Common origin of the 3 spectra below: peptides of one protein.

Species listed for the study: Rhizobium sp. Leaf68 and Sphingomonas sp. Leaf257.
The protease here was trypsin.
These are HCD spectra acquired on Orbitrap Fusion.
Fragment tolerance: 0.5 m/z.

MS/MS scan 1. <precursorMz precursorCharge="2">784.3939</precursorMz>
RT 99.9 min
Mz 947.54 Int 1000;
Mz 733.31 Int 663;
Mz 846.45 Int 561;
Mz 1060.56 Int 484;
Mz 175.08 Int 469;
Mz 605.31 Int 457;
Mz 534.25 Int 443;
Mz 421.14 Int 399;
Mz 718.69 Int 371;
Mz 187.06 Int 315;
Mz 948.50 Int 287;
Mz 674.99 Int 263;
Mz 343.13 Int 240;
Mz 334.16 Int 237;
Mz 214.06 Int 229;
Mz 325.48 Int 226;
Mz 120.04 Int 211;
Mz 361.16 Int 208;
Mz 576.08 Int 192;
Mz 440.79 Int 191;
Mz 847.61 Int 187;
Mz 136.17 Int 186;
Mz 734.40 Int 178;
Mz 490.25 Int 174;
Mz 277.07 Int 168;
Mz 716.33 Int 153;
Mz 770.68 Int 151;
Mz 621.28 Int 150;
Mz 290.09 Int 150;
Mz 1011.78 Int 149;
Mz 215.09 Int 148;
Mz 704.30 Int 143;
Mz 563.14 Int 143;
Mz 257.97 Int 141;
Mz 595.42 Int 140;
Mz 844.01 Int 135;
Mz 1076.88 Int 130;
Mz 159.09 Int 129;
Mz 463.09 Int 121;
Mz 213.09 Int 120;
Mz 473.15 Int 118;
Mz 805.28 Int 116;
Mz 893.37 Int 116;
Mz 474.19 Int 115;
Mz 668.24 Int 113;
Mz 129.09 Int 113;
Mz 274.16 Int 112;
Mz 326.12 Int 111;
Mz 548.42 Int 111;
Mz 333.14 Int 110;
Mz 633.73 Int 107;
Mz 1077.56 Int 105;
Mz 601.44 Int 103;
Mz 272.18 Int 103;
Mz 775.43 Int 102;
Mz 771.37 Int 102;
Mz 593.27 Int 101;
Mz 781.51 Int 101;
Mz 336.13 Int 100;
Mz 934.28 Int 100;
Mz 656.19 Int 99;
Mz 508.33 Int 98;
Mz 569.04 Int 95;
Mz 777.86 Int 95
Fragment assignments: immonium F = 120.04, y1 or b2 = 175.08, b3-H2O = 214.06, y2-H2O = 272.18, y2 = 290.09, a4 = 333.14, b4-H2O = 343.13, b4 = 361.16, y3 = 421.14, b5-H2O = 490.25, b5 = 508.33, y4 = 534.25, a6 = 593.27, y5 = 605.31, b6 = 621.28, b7-H2O = 704.30, y6-NH3 = 716.33, y6 = 733.31, y6 iso1 = 734.40, precursor-H2O++ = 775.43, y7 = 846.45, y7 iso1 = 847.61, y8 = 947.54, y8 iso1 = 948.50, y9 = 1060.56
Rank 1: SSGEFLTLQALMDR (99%)

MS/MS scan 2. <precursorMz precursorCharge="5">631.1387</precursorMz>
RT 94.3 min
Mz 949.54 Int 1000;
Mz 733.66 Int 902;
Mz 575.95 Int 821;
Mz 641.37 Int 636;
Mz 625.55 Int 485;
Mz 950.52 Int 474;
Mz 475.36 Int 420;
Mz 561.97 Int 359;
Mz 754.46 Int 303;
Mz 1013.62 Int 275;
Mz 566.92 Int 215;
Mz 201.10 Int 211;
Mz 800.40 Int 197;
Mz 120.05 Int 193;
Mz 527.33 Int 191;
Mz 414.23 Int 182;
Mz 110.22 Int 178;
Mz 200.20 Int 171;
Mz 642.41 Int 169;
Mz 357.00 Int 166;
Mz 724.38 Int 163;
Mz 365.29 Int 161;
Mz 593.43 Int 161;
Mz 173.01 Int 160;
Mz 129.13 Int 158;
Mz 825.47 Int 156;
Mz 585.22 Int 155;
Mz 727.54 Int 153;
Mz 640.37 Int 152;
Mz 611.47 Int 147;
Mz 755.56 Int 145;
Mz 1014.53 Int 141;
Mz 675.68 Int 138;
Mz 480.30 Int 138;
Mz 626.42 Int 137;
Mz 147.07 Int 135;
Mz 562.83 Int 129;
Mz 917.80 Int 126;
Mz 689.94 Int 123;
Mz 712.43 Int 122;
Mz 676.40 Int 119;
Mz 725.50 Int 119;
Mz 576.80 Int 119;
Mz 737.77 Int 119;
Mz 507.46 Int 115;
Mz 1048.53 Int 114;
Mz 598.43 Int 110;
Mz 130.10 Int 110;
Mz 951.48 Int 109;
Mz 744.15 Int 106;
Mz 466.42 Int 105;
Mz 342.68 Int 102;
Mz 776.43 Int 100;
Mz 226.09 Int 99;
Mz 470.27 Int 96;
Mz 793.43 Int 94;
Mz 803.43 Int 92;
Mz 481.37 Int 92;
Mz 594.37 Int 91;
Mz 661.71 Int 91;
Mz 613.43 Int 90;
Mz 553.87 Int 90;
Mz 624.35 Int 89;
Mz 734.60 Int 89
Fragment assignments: immonium F = 120.05, y1-H2O = 129.13, y1 = 147.07, a2 or y2-H2O = 200.20, y3 = 365.29, y8++ = 475.36, y4 = 480.30, y5 = 593.43, a6 or b17+++ = 613.43, b6-NH3 = 624.35, b6 = 641.37, b6 iso1 = 642.41, y6 = 724.38, y19+++ = 733.66, y13++ = 744.15, b7 = 754.46, b7 iso1 = 755.56, y14++ or y21+++ = 800.40, b8 = 825.47, y8 = 949.54, y8 iso1 = 950.52, y9 = 1048.53
Rank 1: NLKDLGIAEPTRFPLATEHVPQMIDFAK (99%)

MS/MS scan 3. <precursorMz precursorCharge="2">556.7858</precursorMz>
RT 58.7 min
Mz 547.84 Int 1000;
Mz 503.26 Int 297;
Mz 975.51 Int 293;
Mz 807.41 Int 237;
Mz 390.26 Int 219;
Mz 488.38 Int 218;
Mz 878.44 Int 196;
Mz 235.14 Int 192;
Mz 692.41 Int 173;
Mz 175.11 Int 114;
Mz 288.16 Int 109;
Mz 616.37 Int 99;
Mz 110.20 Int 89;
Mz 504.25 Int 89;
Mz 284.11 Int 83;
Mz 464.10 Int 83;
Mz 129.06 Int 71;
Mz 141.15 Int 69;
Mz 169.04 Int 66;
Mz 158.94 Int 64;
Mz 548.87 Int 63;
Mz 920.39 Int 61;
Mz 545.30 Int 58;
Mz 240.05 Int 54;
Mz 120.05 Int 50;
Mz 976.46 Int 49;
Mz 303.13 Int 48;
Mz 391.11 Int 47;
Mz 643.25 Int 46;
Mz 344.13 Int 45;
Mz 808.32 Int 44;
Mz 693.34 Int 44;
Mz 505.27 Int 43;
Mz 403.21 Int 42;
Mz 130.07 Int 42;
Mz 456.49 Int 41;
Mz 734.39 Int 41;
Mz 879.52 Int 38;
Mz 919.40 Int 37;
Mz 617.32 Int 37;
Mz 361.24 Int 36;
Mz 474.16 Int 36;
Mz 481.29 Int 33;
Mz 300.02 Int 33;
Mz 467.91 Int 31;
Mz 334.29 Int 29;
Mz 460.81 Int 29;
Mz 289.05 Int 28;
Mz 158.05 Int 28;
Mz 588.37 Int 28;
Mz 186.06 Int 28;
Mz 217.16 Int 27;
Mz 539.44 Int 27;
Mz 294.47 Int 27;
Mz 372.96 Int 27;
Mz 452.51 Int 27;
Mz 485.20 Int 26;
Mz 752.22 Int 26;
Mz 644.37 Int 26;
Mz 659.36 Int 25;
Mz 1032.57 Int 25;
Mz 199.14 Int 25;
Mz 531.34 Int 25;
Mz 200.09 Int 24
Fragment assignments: immonium F = 120.05, y1-NH3 = 158.05, y1 = 175.11, b2-H2O = 217.16, b2 = 235.14, b3-H2O = 288.16, y2-NH3 = 344.13, y2 = 361.24, b4-H2O = 403.21, y3 = 474.16, y8++ = 488.38, y4 = 545.30, precursor-H2O++ = 547.84, y5 = 692.41, y5 iso1 = 693.34, b7-H2O = 734.39, y6 = 807.41, y6 iso1 = 808.32, y7 = 878.44, y7 iso1 = 879.52, b8-H2O = 920.39, y8 = 975.51, y8 iso1 = 976.46
Rank 1: HPADFAIWR (99%)

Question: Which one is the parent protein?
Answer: Cysteine--tRNA ligase (cysS, A0A7Y7QTJ6, Sphingomonas sanguinis).

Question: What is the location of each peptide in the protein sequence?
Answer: NLKDLGIAEPTRFPLATEHVPQMIDFAK (119-146), HPADFAIWR (193-201), SSGEFLTLQALMDR (291-304).

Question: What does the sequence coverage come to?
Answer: Coverage = 51/485 residues = 11%.